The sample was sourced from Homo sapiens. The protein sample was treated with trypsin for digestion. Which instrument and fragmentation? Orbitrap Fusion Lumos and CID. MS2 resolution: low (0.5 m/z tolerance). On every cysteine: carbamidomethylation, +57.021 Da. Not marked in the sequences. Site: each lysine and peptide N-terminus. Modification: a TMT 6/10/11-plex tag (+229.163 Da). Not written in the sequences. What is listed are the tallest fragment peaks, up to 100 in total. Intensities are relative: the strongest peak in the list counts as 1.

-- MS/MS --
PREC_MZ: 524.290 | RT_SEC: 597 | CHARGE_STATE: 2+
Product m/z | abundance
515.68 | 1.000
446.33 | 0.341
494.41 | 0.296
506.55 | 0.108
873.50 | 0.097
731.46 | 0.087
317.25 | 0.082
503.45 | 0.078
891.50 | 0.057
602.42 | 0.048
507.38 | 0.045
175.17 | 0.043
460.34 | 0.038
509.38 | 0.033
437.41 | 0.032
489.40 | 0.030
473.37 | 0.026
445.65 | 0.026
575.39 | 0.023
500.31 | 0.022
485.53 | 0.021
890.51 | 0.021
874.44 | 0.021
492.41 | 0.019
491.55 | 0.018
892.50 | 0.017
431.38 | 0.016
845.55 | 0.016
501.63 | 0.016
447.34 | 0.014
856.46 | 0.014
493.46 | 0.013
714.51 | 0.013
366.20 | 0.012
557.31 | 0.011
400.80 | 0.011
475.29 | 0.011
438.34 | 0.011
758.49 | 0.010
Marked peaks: 175.17 [y1 +R]; 446.33 [y3 +RD]; 731.46 [y6 +TPS]; 317.25 [b1 +S]; 602.42 [b4 +TPS]; 758.49 [b5 +R]; 873.50 [b6 +D]; 437.41 [b6²⁺]; 515.68 [p-H2O²⁺]; 447.34 [y3 isotope]; 874.44 [b6 isotope]
Peptide: STPSRDR (speculative); or SREEAAR (speculative)
Neutral mass: 1046.565 Da